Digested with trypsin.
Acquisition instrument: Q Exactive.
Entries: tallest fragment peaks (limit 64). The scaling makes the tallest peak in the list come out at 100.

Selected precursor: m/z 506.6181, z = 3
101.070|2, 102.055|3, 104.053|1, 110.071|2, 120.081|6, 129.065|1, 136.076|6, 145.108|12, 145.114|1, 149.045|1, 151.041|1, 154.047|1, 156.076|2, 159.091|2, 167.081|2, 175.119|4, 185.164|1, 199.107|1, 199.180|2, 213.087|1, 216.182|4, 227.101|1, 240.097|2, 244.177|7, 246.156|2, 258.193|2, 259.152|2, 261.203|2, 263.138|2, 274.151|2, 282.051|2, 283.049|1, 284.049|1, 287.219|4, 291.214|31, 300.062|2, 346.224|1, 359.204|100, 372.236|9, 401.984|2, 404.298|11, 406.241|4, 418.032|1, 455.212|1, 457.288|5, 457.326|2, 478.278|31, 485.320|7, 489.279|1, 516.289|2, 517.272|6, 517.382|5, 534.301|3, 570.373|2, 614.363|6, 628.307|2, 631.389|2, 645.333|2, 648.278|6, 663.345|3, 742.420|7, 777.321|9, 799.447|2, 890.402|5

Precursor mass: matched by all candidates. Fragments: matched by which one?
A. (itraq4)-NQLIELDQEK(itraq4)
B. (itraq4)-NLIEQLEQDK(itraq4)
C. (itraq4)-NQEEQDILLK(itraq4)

Answer: B, (itraq4)-NLIEQLEQDK(itraq4).

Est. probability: 99%
Marked peaks: 291.21: y1+ | 145.11: tag ion | 372.24: b2+ | 485.32: b3+ | 742.42: b5+ | 614.36: b4+ | 517.27: y7++ | 406.24: y2+ | 102.06: immonium E | 534.30: y3+ | 663.35: y4+ | 645.33: y4-H2O+ | 259.15: b1+ | 457.33: a3+ | 516.29: y3-H2O+ | 101.07: immonium Q